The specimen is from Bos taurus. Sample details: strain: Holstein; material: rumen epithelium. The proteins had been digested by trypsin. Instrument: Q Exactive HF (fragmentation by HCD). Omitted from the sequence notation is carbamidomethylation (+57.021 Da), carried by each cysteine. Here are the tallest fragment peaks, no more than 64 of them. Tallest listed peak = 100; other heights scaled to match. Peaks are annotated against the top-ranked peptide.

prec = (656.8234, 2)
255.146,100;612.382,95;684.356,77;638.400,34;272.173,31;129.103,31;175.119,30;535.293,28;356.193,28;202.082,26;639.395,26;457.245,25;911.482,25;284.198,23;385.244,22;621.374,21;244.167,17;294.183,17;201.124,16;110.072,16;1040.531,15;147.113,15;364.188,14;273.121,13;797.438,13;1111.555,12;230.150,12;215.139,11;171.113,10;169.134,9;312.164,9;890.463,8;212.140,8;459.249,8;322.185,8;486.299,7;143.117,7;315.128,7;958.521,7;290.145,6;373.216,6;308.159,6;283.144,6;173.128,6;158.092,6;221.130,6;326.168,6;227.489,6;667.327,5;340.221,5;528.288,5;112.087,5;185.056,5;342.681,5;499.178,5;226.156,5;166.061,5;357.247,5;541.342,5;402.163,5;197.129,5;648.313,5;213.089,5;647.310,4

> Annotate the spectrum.
m/z 110.072: immonium H
m/z 112.087: immonium R-NH3
m/z 158.092: y1-NH3
m/z 175.119: y1
m/z 185.056: b2-NH3
m/z 202.082: b2
m/z 273.121: b3
m/z 315.128: int(NAE)
m/z 322.185: y2
m/z 342.681: y5++
m/z 402.163: b4
m/z 459.249: y3
m/z 499.178: b5-NH3
m/z 648.313: parent-NH3++
m/z 667.327: y5-NH3
m/z 684.356: y5
m/z 797.438: y6
m/z 911.482: y7
m/z 1040.531: y8
m/z 1111.555: y9

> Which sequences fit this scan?
SNAENLPQHFR, 99%

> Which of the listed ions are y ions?
y1, y2, y3, y5, y6, y7, y8 and y9.

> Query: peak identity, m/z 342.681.
m/z 342.681 represents y5++, namely the last 5 residues (PQHFR), charge 2+.